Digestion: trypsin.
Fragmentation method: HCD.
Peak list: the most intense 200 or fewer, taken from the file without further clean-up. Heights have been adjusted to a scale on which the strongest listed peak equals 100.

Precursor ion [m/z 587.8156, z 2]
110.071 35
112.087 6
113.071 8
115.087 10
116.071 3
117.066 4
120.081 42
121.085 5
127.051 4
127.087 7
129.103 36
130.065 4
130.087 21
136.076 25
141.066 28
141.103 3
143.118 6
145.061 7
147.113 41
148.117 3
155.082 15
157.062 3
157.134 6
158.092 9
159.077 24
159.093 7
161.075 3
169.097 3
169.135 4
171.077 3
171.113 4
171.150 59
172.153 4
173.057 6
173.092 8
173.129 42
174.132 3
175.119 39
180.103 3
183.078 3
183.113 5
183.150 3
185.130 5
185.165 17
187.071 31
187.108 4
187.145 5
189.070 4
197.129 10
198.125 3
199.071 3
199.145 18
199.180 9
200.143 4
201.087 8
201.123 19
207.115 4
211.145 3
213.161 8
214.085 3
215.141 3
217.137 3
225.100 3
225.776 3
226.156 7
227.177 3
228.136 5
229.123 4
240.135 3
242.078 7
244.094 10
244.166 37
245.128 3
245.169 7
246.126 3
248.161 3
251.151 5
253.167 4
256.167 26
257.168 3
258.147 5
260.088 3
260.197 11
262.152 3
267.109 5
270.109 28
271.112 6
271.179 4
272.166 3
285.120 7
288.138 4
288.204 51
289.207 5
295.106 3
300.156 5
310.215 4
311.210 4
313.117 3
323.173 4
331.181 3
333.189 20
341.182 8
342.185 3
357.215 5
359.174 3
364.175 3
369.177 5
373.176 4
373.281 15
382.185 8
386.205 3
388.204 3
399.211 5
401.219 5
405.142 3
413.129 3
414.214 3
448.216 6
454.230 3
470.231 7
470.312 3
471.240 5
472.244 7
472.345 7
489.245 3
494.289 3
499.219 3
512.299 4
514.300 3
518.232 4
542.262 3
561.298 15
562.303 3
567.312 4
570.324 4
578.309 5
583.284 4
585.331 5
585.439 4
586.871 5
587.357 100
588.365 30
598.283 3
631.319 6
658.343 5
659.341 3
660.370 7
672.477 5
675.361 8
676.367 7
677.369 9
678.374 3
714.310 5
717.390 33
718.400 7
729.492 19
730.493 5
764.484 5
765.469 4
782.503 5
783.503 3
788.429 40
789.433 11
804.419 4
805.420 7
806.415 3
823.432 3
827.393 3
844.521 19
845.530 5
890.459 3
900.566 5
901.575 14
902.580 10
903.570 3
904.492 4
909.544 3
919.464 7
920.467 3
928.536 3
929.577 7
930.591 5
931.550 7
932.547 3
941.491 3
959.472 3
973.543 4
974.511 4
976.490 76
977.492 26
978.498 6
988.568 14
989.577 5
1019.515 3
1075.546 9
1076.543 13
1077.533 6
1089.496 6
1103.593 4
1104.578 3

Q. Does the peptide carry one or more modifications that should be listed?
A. Nope.

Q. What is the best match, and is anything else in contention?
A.
* ADGSDGSLVLIK | 99%

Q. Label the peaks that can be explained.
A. y1 147.113, y2 260.197, y3 373.281, y4 472.345, y5 585.439, y6 672.477, y7 729.492, y8 844.521, y9 931.550, y10 988.568, y11 1103.593, b2 187.071, b3 244.094, y1-18 129.103, y1-17 130.087, b4-18 313.117, a2 159.077, y1+i 148.117, y7+i 730.493, y8+i 845.530, y9+i 932.547, y10+i 989.577

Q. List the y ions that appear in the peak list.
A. y1, y2, y3, y4, y5, y6, y7, y8, y9, y10 and y11.

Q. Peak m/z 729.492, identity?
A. The peak at m/z 729.492 is the ion y7, which here means the last 7 residues (GSLVLIK), charge 1+.